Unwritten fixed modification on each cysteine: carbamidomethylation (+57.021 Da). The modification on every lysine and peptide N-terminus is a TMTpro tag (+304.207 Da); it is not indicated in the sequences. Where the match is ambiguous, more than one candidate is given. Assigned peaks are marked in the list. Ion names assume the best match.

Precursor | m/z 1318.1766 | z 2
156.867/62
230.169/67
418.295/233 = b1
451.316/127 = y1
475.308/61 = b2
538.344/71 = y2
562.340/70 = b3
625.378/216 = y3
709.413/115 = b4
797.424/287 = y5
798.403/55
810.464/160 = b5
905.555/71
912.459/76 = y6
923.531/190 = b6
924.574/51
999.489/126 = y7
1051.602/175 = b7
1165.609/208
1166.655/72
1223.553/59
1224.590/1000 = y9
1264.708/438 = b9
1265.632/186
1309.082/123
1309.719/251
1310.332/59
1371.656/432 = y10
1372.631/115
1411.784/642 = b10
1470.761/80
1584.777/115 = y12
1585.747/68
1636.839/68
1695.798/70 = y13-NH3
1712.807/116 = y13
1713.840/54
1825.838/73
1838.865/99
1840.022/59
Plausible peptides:
1) IGSFTIQNVFPQSDGDSSK | confident
Elemental formula: C104[13C]14H185N25[15N]4O38; Monoisotopic mass: 2634.3786 Da; Intensity explained: 72%; Protein's organism: Homo sapiens; Precursor neutral mass: 2634.339 Da; Order not fixed by the main ion series: N8-V9, P11-Q12, G15-D16

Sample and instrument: The study's record names Homo sapiens and Bos taurus. Recorded for this sample: strain: Expi293; material: cell line tryptic peptides; treatment: Tris quench. Proteolysis: trypsin. Tandem mass spectra were obtained on Orbitrap Ascend by means of HCD fragmentation.